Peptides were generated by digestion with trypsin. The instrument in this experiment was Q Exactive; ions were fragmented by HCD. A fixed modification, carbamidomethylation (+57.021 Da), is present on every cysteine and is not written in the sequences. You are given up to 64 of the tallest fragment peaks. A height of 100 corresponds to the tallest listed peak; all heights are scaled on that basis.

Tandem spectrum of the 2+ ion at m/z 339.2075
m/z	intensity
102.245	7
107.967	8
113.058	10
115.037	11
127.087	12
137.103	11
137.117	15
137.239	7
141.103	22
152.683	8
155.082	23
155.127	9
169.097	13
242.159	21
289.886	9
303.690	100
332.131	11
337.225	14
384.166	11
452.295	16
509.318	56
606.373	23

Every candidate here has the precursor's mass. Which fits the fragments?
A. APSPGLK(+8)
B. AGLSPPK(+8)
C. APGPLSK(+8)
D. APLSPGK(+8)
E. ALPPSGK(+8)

APGPLSK(+8), candidate C. The b and y ions that match come to 5 for A, 3 for B, 7 for C, 5 for D and 3 for E.

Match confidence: 0.99
Fragment ions:
127.087	PG-CO internal
137.117	y1-H2O
141.103	a2
155.082	PG internal
155.127	y1
169.097	b2
242.159	y2
303.690	y6^2
452.295	y4
509.318	y5
606.373	y6